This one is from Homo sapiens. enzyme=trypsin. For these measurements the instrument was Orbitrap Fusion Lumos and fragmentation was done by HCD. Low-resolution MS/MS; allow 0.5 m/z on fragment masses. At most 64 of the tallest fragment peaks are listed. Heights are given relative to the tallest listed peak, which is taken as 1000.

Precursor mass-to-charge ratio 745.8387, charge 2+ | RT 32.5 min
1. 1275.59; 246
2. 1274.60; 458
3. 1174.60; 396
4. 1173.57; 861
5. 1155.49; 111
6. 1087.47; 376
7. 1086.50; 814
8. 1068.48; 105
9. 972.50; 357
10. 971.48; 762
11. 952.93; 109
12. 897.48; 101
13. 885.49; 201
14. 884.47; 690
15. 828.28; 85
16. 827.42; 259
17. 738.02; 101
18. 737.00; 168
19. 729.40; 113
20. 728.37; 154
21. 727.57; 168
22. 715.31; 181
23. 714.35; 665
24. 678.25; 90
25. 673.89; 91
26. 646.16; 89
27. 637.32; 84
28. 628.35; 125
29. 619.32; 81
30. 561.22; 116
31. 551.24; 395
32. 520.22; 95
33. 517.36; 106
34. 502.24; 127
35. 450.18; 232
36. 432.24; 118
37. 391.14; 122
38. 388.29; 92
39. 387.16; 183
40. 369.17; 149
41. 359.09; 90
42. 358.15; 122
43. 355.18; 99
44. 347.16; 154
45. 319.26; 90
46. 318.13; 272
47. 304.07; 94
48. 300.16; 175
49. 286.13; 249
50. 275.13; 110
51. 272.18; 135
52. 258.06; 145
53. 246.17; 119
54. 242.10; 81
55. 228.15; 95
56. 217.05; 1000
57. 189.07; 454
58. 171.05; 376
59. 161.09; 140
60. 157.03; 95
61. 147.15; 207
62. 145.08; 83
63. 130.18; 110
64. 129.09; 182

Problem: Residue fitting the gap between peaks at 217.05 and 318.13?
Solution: The gap comes to 101.08. The residue that fits is threonine (T), residue mass 101.05.

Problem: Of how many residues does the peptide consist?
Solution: A total of 14 residues.

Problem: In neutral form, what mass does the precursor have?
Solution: Neutral mass: 1489.663 Da; formula: (m/z − 1.00728) × 2.

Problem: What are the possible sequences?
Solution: {"TDTSDSGLYTCTVK": 0.99}

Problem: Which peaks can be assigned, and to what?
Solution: 129.09 y1-H2O, 147.15 y1, 189.07 a2, 217.05 b2, 228.15 y2-H2O, 246.17 y2, 300.16 b3-H2O, 318.13 b3, 347.16 y3, 387.16 b4-H2O, 432.24 y4-H2O, 450.18 y4, 502.24 b5-H2O, 520.22 b5, 551.24 y5, 646.16 b7-H2O, 714.35 y6, 715.31 y6 M+1, 737.00 prec-H2O^2+, 827.42 y7, 828.28 y7 M+1, 884.47 y8, 885.49 y8 M+1, 971.48 y9, 972.50 y9 M+1, 1068.48 y10-H2O, 1086.50 y10, 1087.47 y10 M+1, 1155.49 y11-H2O, 1173.57 y11, 1174.60 y11 M+1, 1274.60 y12, 1275.59 y12 M+1

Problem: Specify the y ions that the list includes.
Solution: y1, y2, y3, y4, y5, y6, y7, y8, y9, y10, y11 and y12.

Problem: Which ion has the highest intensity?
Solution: You are looking at b2 at m/z 217.05, which corresponds to the first 2 residues (TD), charge 1+.